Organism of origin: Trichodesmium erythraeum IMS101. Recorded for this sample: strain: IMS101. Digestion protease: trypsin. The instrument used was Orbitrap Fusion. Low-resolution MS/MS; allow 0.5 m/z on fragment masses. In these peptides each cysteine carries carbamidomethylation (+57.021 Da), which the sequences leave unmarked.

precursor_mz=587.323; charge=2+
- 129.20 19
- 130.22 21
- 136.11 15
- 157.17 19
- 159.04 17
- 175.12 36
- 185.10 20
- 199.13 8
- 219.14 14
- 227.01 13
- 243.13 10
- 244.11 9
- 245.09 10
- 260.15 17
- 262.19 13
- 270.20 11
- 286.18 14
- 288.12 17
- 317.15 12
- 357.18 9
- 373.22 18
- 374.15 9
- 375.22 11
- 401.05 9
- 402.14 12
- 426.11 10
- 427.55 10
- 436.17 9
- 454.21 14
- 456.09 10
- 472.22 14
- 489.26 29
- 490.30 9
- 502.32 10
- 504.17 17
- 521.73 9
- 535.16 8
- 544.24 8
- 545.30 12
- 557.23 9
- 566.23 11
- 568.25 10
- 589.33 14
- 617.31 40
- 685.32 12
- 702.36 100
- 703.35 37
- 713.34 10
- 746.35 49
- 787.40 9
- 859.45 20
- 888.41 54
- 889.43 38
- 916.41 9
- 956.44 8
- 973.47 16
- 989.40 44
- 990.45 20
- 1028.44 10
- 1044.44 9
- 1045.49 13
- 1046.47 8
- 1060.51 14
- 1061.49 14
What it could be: {"IATWNVNSIR": "firm, 99%"}
Molecular formula: C52H84N16O15
Calculated monoisotopic mass: 1172.6302 Da
Intensity explained: 49%
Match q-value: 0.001
Source protein: Exodeoxyribonuclease III (Tery_3564, Q10YM6)
Peak labels:
  175.12 y_1
  288.12 y_2
  375.22 y_3
  489.26 y_4
  702.36 y_6
  888.41 y_7
  989.40 y_8
  1060.51 y_9
  185.10 b_2
  286.18 b_3
  472.22 b_4
  685.32 b_6
  270.20 y_2-H2O
  357.18 y_3-H2O
  454.21 b_4-H2O
  568.25 b_5-H2O
  157.17 a_2 or y_1-H2O
  159.04 imm. W
  490.30 y_4 iso1
  703.35 y_6 iso1
  889.43 y_7 iso1
  990.45 y_8 iso1